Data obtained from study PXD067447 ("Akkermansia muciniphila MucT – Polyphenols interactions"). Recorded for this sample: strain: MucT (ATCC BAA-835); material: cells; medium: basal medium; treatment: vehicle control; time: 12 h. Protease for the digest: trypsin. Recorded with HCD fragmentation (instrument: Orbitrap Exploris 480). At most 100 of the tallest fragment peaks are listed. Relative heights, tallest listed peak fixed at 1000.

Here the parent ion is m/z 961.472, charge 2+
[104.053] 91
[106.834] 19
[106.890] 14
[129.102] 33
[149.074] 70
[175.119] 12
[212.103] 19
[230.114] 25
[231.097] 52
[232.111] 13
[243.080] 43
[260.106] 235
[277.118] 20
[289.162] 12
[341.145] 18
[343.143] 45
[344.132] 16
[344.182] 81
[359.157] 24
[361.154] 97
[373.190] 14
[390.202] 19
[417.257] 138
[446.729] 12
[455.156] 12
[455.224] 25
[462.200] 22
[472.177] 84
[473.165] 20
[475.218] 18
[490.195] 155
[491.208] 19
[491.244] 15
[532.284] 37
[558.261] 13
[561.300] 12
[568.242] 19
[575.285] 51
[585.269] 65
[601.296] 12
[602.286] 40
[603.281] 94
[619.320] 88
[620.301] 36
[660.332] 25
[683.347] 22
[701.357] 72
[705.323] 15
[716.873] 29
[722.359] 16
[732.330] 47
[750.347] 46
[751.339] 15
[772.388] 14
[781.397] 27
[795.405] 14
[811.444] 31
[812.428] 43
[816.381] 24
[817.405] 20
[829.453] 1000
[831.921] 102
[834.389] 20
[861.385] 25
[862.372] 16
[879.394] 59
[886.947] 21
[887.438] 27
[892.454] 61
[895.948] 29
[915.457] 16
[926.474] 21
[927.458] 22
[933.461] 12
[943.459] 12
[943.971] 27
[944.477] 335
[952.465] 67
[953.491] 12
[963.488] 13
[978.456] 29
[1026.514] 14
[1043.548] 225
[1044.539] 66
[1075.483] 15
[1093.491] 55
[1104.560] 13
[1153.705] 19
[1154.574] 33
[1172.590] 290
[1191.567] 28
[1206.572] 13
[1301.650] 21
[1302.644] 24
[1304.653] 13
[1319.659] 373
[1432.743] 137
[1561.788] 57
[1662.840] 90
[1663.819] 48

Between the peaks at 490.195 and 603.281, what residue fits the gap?
Here the gap is 113.086, a match for leucine or isoleucine (L/I) with its residue mass of 113.084.

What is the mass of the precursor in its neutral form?
First m/z − 1.00728, then × 2: 1920.929 Da.

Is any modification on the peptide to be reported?
Modifications to report: none.

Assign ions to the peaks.
ion	m/z
y3	417.257
y4	532.284
y5	619.320
y7	829.453
y8	944.477
y9	1043.548
y10	1172.590
y11	1319.659
y11^2+	660.332
y12	1432.743
y12^2+	716.873
y13	1561.788
y13^2+	781.397
y14	1662.840
y14^2+	831.921
y15^2+	895.948
b2	260.106
b3	361.154
b4	490.195
b5	603.281
b6	750.347
b7	879.394
b8	978.456
b9	1093.491
y1-H2O	129.102
y5-NH3	602.286
y7-H2O	811.444
y7-NH3	812.428
y8-H2O	926.474
y8-NH3	927.458
y9-NH3	1026.514
y10-H2O	1154.574
y11-H2O	1301.650
y11-NH3	1302.644
y13-H2O^2+	772.388
y15-H2O^2+	886.947
y15-NH3^2+	887.438
b2-NH3	243.080
b3-H2O	343.143
b4-NH3	473.165
b5-H2O	585.269
b7-H2O	861.385
b7-NH3	862.372
b9-H2O	1075.483
a2	232.111
a4	462.200
a5	575.285
a6	722.359
parent-H2O^2+	952.465
internal QT-H2O	212.103
internal QT	230.114
internal TE	231.097
internal FE	277.118
internal QTE-H2O	341.145
internal TEL	344.182
internal QTE	359.157
internal ELF	390.202
internal PLSDNR	683.347
M immonium	104.053

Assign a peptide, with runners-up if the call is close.
MQTELFEVDPLSDNRK
ID confidence: secure
Close rivals: none close

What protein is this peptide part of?
Threonylcarbamoyl-AMP synthase (Amuc_0269, B2UMG3), residues 1 to 16.

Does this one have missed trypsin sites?
The enzyme failed to cut after R15, giving a count of 1.